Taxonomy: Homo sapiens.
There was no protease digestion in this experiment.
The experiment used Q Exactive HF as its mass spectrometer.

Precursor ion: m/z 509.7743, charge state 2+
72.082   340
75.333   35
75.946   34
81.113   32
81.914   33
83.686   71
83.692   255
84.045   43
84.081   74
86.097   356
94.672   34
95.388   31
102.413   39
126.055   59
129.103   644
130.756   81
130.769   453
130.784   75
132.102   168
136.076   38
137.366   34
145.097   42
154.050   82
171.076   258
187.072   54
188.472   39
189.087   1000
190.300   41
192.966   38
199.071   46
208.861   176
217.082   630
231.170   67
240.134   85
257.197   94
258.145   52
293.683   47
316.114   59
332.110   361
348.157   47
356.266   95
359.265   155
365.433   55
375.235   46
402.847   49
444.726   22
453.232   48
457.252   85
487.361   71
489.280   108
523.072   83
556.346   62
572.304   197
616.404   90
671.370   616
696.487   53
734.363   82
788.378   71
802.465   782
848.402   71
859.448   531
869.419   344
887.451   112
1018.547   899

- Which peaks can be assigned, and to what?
  132.10 [y1 +L], 231.17 [y2 +V], 359.27 [y3 +K], 487.36 [y4 +K], 616.40 [y5 +E], 802.47 [y7 +DA], 217.08 [b2 +SE], 332.11 [b3 +D], 788.38 [b7], 887.45 [b8 +V], 457.25 [y8-H2O 2+], 199.07 [b2-H2O], 189.09 [a2], 859.45 [a8], 1018.55 [prec], 187.07 [internal DA], 240.13 [internal EK-H2O], 257.20 [internal KK], 258.15 [internal EK], 316.11 [internal EDA], 356.27 [internal KKV], 72.08 [immonium V], 84.05 [immonium E-H2O], 84.08 [immonium K-NH3], 86.10 [immonium L/I]

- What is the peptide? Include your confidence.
  #1 SEDAEKKVL, 99%

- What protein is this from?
  Y-box-binding protein 3 (YBX3, P16989), residues 79 to 87.

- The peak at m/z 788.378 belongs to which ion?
  m/z 788.378 is assigned as b7, that is, the first 7 residues (SEDAEKK), charge 1+.